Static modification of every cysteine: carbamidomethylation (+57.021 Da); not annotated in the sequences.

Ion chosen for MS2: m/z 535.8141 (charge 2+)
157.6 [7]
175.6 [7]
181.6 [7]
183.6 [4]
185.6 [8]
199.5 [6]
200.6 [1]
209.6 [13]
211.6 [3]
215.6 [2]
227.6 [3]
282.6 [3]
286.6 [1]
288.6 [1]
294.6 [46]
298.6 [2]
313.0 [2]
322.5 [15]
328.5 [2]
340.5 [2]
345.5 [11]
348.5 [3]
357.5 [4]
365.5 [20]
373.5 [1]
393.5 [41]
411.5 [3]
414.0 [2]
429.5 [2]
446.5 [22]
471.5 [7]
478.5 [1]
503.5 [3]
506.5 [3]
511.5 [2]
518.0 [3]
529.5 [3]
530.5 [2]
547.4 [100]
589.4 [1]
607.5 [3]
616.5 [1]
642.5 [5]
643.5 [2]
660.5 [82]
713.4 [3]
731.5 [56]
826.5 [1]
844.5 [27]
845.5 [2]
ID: EPLALTTGIR, 99%
Mods: none | Chemical formula: C47H83N13O15 | Calculated monoisotopic mass: 1069.6132 Da | Share of listed intensity explained: 67% | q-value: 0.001 | Neutral mass: 1069.614 Da | Order taken from the database: G8-R10
Ions assigned: y3 (345.5); b4-H2O (393.5); b4 (411.5); y4 (446.5); y9++ (471.5); b5-H2O (506.5); y5-H2O (529.5); y5 (547.4); b6-H2O (607.5); y6-H2O (642.5); y6 (660.5); y7-H2O (713.4); y7 (731.5); y8 (844.5); y8 13C (845.5)

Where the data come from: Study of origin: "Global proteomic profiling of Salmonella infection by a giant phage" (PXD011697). Source organism: Salmonella phage SPN3US. Sample details: material: cells; medium: M9CA medium with glucose. The protease used was trypsin. Instrument of acquisition: Orbitrap Fusion Lumos. MS2 resolution: low (0.5 m/z tolerance).